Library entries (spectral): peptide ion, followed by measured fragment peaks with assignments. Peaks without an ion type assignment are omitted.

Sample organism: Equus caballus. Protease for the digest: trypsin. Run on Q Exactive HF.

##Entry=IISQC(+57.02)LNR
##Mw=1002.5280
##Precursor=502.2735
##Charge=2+
质荷比,相对强度 (%),归属
133.043,3,imm C(cam)
173.129,35,IS-CO internal
175.120,21,y1
199.181,75,a2
201.124,11,IS internal
216.098,12,SQ internal
227.176,8,b2
246.128,4,C(+57.02)L-CO internal
272.136,8,y2-NH3
274.122,4,C(+57.02)L internal
289.095,2,QC(+57.02) internal
289.162,4,y2
376.129,10,SQC(+57.02) internal
385.220,3,y3-NH3
402.243,5,y3
545.253,2,y4-NH3
562.277,18,y4
673.311,3,y5-NH3
690.334,5,y5
760.340,4,y6-NH3
777.368,100,y6
890.450,13,y7
END
Assignment confidence: very high

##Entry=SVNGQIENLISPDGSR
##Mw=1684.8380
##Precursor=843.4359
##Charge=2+
质荷比,相对强度 (%),归属
158.093,6,y1-NH3
159.113,51,a2
172.072,14,NG internal
173.130,6,IS-CO internal
175.120,29,y1
186.088,8,GQ internal
186.125,14,VN-CO internal
187.108,25,b2
201.124,18,IS internal
213.087,4,PD internal
214.119,6,VN internal
215.139,5,IE-CO internal
242.150,7,QI internal
243.134,7,IE internal
244.093,5,EN internal
300.131,37,NGQ internal
301.152,5,b3
319.173,100,y3
340.163,4,b4-H2O
413.215,6,NGQI internal
486.228,5,b5
514.227,7,y5-NH3
531.254,49,y5
618.286,84,y6
731.369,46,y7
958.496,26,y9
1069.538,15,y10-H2O
1087.539,61,y10
1200.626,42,y11
1385.697,5,y13
END
Assignment confidence: high

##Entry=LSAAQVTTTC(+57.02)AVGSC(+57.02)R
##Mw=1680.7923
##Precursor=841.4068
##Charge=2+
质荷比,相对强度 (%),归属
159.077,7,SA internal
175.120,11,y1
183.114,15,b2-H2O
200.104,29,AQ internal
201.124,13,b2
230.115,7,SAA internal
254.151,44,b3-H2O
271.141,10,AAQ internal
272.161,11,b3
343.199,11,b4
358.174,9,SAAQ internal
422.182,8,y3
479.204,38,y4
649.309,9,y6
910.387,30,y8
1011.436,48,y9
1112.486,100,y10
1211.549,43,y11
1339.605,15,y12
END
Assignment confidence: very high

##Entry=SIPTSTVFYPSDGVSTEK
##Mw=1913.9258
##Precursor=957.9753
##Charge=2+
质荷比,相对强度 (%),归属
130.086,3,y1-NH3
147.113,3,y1
171.113,20,PT-CO internal
173.129,27,a2
181.098,19,PT-H2O internal
199.108,34,PT internal
247.144,2,VF internal
258.145,5,y2-H2O
268.130,34,PTS-H2O internal
272.125,3,DGV internal
276.155,3,y2
282.109,3,PSD-H2O internal
286.140,11,PTS internal
300.120,3,PSD internal
311.139,2,FY internal
348.191,3,TVF internal
357.142,3,PSDG internal
359.195,2,y3-H2O
377.203,10,y3
381.213,2,b4-H2O
387.189,17,PTST internal
446.226,2,y4-H2O
456.209,15,PSDGV internal
458.261,9,a5
464.235,25,y4
468.247,17,b5-H2O
486.257,8,b5
563.301,3,y5
620.326,42,y6
633.326,4,PTSTVF internal
735.352,11,y7
822.385,8,y8
901.424,12,y9-H2O
919.438,100,y9
1082.502,37,y10
1229.574,36,y11
1328.637,4,y12
1516.712,9,y14
END
Assignment confidence: very high